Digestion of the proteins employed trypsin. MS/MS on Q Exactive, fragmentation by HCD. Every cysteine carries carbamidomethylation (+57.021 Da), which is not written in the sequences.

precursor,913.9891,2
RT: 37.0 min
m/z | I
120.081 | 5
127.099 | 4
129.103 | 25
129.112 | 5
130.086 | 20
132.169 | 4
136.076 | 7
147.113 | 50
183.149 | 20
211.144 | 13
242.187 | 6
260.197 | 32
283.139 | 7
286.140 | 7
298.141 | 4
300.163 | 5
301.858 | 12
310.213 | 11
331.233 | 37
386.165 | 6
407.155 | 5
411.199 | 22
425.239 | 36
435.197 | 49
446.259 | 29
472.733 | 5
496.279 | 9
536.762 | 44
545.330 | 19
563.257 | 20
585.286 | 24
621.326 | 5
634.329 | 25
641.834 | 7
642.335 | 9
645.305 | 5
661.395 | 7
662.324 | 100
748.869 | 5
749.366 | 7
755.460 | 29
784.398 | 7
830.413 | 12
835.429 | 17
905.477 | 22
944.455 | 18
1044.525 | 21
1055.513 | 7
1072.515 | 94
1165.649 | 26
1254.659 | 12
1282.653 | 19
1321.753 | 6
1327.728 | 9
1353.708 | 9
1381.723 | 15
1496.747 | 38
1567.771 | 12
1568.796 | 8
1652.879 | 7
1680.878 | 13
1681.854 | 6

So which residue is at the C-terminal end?
Lysine, written K.

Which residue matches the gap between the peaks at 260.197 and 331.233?
For a gap of 71.036, the match is alanine (A), with residue mass 71.037.

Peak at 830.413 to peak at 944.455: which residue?
The residue mass of asparagine (N) is 114.043, which matches the gap of 114.042.

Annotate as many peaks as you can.
129.103: y1-H2O, 129.112: a1, 130.086: y1-NH3, 136.076: Imm-Y, 147.113: y1, 183.149: int(PI-CO), 211.144: int(PI), 242.187: y2-H2O, 260.197: y2, 283.139: int(PAN), 286.140: int(VDA), 310.213: int(PIV), 331.233: y3, 407.155: int(YDQ), 411.199: int(PANQ), 425.239: int(PIVD), 435.197: b3, 446.259: y4, 472.733: b8++, 496.279: int(PIVDA), 536.762: b9++, 545.330: y5, 563.257: b4, 585.286: b10++, 634.329: a5, 641.834: b11++, 642.335: b11++ iso1, 645.305: b5-NH3, 662.324: b5, 748.869: b13++, 749.366: b13++ iso1, 755.460: y7, 784.398: b14++, 830.413: b7, 905.477: prec-NH3++, 944.455: b8, 1044.525: a9, 1072.515: b9, 1165.649: y11, 1254.659: a11, 1282.653: b11, 1381.723: b12, 1496.747: b13, 1567.771: b14, 1652.879: y15-H2O, 1680.878: b15

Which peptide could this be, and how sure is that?
RYDQVPANQPIVDALK (99%)